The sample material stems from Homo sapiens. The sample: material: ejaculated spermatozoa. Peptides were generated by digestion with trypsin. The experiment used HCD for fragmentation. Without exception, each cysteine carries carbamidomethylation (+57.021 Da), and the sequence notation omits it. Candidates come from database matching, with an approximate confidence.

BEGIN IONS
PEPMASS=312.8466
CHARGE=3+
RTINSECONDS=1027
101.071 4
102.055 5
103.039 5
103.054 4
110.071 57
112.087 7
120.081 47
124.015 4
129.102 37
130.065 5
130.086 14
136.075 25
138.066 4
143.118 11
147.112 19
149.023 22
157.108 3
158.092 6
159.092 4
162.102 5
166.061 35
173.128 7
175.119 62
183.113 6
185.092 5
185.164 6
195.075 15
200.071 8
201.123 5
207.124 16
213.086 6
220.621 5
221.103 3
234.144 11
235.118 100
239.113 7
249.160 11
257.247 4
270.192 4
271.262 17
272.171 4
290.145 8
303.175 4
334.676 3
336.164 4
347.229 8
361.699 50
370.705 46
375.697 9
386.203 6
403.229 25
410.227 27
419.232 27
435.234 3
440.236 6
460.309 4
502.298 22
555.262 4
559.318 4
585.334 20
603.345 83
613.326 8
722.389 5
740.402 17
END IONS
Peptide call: VPHTVLDR
Estimated probability: 99%
Calculated mass: 935.5189 Da
Share of listed intensity explained: 61%
Protein match: Centrosomal protein of 70 kDa (CEP70, Q8NHQ1)
Taxon: Homo sapiens
Fragment assignments: 175.119 -> y1, 290.145 -> y2, 403.229 -> y3, 502.298 -> y4, 603.345 -> y5, 740.402 -> y6, 370.705 -> y6++, 419.232 -> y7++, 435.234 -> b4, 157.108 -> y1-H2O, 158.092 -> y1-NH3, 386.203 -> y3-NH3, 585.334 -> y5-H2O, 722.389 -> y6-H2O, 361.699 -> y6-H2O++, 410.227 -> y7-H2O++, 173.128 -> internal-TV-CO, 183.113 -> internal-TV-H2O, 201.123 -> internal-TV, 207.124 -> internal-PH-CO, 221.103 -> internal-HT-H2O, 235.118 -> internal-PH, 239.113 -> internal-HT, 336.164 -> internal-PHT, 110.071 -> imm(H), 112.087 -> imm(R-NH3)